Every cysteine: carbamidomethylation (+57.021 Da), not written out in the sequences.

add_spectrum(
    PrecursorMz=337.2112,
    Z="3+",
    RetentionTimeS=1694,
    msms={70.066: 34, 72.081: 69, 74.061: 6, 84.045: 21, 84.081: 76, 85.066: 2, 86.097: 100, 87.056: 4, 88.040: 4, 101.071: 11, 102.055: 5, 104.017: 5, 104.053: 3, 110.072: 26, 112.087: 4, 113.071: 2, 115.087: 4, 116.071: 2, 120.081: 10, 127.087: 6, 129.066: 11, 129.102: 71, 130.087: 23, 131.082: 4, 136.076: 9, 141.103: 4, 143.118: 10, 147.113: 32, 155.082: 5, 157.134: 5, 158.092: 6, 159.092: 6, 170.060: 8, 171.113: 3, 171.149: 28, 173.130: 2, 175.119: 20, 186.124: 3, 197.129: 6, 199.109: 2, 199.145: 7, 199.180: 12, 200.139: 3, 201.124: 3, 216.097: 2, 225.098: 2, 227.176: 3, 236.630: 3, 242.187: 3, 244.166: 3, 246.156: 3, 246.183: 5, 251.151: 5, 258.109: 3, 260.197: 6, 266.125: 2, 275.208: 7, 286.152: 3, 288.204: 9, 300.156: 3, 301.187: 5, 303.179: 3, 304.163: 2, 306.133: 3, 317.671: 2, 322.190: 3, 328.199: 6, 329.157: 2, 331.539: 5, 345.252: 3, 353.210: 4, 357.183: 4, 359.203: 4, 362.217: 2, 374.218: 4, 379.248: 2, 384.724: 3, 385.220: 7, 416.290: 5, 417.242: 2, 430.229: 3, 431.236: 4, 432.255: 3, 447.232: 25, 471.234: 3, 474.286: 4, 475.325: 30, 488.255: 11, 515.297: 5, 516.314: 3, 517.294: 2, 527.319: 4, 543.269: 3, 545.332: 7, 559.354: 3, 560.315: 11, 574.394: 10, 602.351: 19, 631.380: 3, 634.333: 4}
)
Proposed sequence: KLHSQGVLK - highly likely, 95%
Modified residues: none
Theoretical neutral mass: 1008.6080 Da
Precursor error: +3.7 ppm
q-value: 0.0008
From protein: Gamma-tubulin complex component 3 (TUBGCP3, Q96CW5)
Organism: Homo sapiens
Ion assignments:
y1 +K 147.113
y1(2+) 74.061
y2 +L 260.197
y4 +GV 416.290
y6 +SQ 631.380
y7(2+) +H 384.724
b2 +KL 242.187
b3 +H 379.248
b8(2+) 432.255
y1-H2O 129.102
y1-NH3 130.087
y5-NH3 527.319
b3-NH3 362.217
b6-NH3 634.333
b6-NH3(2+) 317.671
p-NH3(3+) 331.539
Imm-V 72.081
Imm-Q-NH3 84.045
Imm-K-NH3 84.081
Imm-L/I 86.097
Imm-Q 101.071
Imm-H 110.072

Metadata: The sample originates from Homo sapiens. Experimental condition: material: cells; extract: anti-Flag immunoprecipitation. Proteins were cut into peptides with trypsin. Instrument used: Q Exactive HF. Fragmentation used: HCD.